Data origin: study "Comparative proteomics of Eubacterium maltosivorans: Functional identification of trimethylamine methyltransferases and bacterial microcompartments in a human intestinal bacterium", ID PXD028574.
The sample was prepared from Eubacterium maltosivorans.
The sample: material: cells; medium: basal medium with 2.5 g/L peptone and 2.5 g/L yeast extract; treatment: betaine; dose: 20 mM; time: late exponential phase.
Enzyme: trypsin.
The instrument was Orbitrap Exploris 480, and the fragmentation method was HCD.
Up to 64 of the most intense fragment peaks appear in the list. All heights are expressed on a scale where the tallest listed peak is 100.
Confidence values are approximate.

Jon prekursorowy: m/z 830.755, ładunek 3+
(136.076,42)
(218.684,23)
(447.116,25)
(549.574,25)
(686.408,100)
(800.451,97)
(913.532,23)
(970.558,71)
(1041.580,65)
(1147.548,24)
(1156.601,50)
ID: GDKIVNMNYEAVDAGINPDILTK
Conf.: strong, 90%
Formula: C108H176N28O37S
Monoisotopic mass: 2489.2472 Da
Protein: Pyruvate:ferredoxin oxidoreductase (nifJ, A0A4P9C5U9)
Residues: 593-615
Residues whose order the peaks leave open: G1-D13, P18-K23
Ion assignments: y6 (686.408) | y7 (800.451) | y8 (913.532) | y9 (970.558) | y10 (1041.580) | Imm-Y (136.076)